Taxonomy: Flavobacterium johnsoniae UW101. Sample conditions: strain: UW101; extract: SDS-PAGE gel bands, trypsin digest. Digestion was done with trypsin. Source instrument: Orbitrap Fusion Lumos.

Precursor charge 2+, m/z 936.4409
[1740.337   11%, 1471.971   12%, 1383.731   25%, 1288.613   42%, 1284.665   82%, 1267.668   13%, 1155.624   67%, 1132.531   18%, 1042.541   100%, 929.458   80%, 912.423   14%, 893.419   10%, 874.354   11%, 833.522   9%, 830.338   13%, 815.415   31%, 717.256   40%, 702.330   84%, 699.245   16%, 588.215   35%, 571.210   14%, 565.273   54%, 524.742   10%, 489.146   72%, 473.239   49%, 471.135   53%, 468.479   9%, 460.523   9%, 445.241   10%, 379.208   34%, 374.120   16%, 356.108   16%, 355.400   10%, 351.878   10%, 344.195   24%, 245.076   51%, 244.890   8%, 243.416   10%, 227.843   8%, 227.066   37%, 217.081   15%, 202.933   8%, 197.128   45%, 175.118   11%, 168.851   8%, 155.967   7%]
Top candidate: (ac)-SDEDVEILNIHGEGFR 0.85
Formula: C80H122N22O30 | Calculated monoisotopic mass: 1870.8697 Da | Intensity explained: 72% | Cleavages seen: 12 of 15 | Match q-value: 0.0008 | Source protein: Two component transcriptional regulator, winged helix family (Fjoh_3460, A5FEA3) | Location: 214-229
Ion assignments:
[1740.337   11% unassigned, 1471.971   12% unassigned, 1383.731   25% y12, 1288.613   42% unassigned, 1284.665   82% y11, 1267.668   13% unassigned, 1155.624   67% y10, 1132.531   18% unassigned, 1042.541   100% y9, 929.458   80% y8, 912.423   14% y8-NH3, 893.419   10% unassigned, 874.354   11% unassigned, 833.522   9% unassigned, 830.338   13% b7, 815.415   31% y7, 717.256   40% b6, 702.330   84% y6, 699.245   16% b6-H2O, 588.215   35% b5, 571.210   14% unassigned, 565.273   54% y5, 524.742   10% unassigned, 489.146   72% b4, 473.239   49% unassigned, 471.135   53% b4-H2O, 468.479   9% unassigned, 460.523   9% unassigned, 445.241   10% unassigned, 379.208   34% y3, 374.120   16% b3, 356.108   16% b3-H2O, 355.400   10% unassigned, 351.878   10% unassigned, 344.195   24% unassigned, 245.076   51% b2, 244.890   8% unassigned, 243.416   10% unassigned, 227.843   8% unassigned, 227.066   37% b2-H2O, 217.081   15% a2, 202.933   8% unassigned, 197.128   45% unassigned, 175.118   11% y1, 168.851   8% unassigned, 155.967   7% unassigned]